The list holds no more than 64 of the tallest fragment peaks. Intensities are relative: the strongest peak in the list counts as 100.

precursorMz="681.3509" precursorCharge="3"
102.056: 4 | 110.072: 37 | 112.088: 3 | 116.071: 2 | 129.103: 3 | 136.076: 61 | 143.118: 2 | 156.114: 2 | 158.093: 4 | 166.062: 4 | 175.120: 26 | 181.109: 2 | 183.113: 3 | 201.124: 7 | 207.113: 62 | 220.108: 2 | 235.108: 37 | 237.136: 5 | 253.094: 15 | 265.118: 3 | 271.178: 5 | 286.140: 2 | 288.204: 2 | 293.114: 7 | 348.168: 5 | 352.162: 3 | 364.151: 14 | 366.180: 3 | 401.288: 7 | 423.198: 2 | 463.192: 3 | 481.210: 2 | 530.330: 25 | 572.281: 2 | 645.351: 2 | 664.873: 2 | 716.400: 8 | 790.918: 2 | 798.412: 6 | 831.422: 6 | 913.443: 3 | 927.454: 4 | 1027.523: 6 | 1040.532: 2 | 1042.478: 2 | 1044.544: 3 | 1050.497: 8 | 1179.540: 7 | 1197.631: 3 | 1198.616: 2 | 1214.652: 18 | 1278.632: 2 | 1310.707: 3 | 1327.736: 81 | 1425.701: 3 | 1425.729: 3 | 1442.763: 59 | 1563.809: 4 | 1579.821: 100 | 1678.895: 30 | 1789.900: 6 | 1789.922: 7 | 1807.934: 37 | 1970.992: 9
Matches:
- AYEVHDLGIGRDADELLR	0.99
Mods: none
Elemental formula: C88H140N26O30
Mass error: +3.9 ppm
Bonds covered: 14 of 17
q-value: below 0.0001
From protein: Alkyl hydroperoxide reductase C (ahpC, A0A0B7GXQ1)
Location: 136-153
Stretches of unproven order: G8-I9, G10-R11, A13-D14
Labelled peaks: y1 at 175.120, y2 at 288.204, y3 at 401.288, y4 at 530.330, y6 at 716.400, y7 at 831.422, y9 at 1044.544, y11 at 1214.652, y12 at 1327.736, y13 at 1442.763, y14 at 1579.821, y15 at 1678.895, y16 at 1807.934, y17 at 1970.992, b2 at 235.108, b3 at 364.151, y1-NH3 at 158.093, y2-NH3 at 271.178, y9-NH3 at 1027.523, y11-NH3 at 1197.631, y12-NH3 at 1310.707, y13-NH3 at 1425.729, y16-H2O at 1789.922, a2 at 207.113, internal VH at 237.136, internal HD at 253.094, internal YE-CO at 265.118, internal DLG at 286.140, internal YE at 293.114, internal EVH-H2O at 348.168, internal VHD at 352.162, internal EVH at 366.180, internal HDLG at 423.198, imm(E) at 102.056, imm(H) at 110.072, imm(R-NH3) at 112.088, imm(Y) at 136.076

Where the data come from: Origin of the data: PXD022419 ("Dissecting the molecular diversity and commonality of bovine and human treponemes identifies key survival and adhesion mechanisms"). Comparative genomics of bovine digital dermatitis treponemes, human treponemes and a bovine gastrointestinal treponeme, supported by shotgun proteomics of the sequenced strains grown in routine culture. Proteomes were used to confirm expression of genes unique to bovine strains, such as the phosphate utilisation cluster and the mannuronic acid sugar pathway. Experimental condition: material: cell pellet. Enzyme used for proteolysis: trypsin. The mass spectrometer was Q Exactive.